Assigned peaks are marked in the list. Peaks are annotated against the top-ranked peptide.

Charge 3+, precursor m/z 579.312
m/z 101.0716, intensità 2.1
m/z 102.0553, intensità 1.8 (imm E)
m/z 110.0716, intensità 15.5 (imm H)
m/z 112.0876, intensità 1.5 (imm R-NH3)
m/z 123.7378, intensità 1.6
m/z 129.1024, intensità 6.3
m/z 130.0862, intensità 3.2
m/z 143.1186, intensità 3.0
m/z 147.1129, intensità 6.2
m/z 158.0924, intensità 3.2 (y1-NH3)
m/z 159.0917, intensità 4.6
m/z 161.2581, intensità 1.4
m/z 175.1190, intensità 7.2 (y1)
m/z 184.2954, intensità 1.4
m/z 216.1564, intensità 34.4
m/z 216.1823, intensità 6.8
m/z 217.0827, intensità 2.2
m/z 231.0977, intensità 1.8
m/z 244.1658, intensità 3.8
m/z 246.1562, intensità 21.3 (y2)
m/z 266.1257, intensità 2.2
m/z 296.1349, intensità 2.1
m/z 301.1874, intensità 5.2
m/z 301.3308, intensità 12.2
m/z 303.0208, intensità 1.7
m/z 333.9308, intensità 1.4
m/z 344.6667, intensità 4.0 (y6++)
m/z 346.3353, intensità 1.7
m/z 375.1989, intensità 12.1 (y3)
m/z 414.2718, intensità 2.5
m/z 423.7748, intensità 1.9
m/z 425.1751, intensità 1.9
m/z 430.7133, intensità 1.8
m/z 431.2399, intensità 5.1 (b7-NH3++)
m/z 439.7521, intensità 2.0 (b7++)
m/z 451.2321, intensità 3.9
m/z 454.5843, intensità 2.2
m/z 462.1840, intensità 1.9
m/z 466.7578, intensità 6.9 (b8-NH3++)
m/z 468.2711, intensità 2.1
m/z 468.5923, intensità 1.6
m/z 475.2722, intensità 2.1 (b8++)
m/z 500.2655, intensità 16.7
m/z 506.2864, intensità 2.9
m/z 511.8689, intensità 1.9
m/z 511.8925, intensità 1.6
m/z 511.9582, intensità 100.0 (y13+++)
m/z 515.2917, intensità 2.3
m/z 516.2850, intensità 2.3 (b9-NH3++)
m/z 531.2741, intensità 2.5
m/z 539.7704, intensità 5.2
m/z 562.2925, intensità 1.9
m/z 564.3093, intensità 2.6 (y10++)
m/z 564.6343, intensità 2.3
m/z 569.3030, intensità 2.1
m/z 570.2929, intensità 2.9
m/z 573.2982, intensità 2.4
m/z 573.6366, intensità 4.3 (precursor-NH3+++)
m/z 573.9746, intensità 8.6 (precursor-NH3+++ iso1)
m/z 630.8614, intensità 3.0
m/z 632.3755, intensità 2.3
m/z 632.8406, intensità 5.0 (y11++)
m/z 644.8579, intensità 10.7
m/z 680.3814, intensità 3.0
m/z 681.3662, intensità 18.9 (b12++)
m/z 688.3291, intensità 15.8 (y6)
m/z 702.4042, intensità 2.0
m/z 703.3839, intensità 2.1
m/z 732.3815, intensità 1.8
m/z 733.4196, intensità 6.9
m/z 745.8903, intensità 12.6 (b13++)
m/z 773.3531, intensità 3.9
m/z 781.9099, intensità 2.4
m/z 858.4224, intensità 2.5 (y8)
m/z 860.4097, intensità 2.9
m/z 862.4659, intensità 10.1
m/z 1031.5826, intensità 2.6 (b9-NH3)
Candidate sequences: {"SDLRHLRAVPTDEAR": 0.99}
Modifications: none; Share of listed intensity explained: 54%; Precursor neutral mass: 1734.914 Da; Stretches of unproven order: S1-D2, L3-R4, L6-R7, P10-D12

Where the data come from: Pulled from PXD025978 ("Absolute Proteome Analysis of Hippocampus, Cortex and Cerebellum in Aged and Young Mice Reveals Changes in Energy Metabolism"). Taxonomy: Mus musculus. The sample: strain: C57BL/10J; extract: SDS lysate, MED FASP LysC and trypsin digest. Digestion protease: trypsin. Instrument used: Q Exactive HF. Fragmentation used: HCD.